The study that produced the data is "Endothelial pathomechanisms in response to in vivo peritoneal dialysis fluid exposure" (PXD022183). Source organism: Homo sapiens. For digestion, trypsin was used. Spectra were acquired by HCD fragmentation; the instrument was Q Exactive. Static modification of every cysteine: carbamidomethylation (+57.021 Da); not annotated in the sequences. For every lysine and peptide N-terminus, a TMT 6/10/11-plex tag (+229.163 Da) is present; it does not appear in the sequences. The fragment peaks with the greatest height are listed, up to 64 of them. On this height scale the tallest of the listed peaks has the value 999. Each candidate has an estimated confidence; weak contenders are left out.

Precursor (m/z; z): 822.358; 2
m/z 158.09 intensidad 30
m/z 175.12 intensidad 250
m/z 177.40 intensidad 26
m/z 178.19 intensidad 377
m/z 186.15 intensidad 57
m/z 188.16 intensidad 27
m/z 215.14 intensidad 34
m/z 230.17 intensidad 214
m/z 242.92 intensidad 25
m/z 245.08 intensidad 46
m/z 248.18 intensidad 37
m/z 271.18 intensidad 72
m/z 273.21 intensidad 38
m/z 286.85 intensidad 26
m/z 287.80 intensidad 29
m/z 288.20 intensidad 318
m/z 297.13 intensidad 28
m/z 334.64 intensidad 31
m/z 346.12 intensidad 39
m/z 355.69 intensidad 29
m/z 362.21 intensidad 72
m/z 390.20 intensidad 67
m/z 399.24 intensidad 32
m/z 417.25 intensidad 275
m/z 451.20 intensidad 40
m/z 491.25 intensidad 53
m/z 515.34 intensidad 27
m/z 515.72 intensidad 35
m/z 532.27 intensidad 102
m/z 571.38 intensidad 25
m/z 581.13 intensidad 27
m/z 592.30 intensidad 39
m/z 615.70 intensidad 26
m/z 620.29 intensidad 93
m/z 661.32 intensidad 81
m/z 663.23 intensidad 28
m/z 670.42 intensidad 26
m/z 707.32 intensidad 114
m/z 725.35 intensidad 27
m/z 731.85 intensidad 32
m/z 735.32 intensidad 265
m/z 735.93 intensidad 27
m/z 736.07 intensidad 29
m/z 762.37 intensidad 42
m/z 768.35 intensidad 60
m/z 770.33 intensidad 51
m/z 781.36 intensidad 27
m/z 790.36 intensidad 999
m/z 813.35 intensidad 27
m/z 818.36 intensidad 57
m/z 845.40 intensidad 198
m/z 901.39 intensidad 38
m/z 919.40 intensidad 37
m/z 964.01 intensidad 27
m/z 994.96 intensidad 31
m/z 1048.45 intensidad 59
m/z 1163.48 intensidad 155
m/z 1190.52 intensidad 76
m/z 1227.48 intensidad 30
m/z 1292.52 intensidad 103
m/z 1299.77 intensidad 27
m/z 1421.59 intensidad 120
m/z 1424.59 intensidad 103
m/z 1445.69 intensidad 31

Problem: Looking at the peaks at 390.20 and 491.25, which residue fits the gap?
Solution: The gap amounts to 101.05; the matching residue is threonine (T) at residue mass 101.05.

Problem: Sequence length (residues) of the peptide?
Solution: Its length is 11 residues.

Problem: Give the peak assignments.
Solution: y1 +R at 175.12, y2 +L at 288.20, y3 +E at 417.25, y4 +D at 532.27, y5 +E at 661.32, y6 +T at 762.37, b1 +C at 390.20, b2 +T at 491.25, b3 +E at 620.29, b4 +D at 735.32, b8 at 1227.48, y1-NH3 at 158.09, y2-NH3 at 271.18, y3-H2O at 399.24, y7-CH4SO at 845.40, y10-CH4SO at 1190.52, b5-CH4SO at 818.36, b6-CH4SO at 919.40, b7-CH4SO at 1048.45, b8-CH4SO at 1163.48, b9-CH4SO at 1292.52, a1 at 362.21, a3 at 592.30, a4 at 707.32, prec-CH4SO 2+ at 790.36, prec-H2O 2+ at 813.35, int TED at 346.12, tag ion at 230.17

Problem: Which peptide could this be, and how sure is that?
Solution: CTEDM(+15.99)TEDELR
Posterior probability: 0.99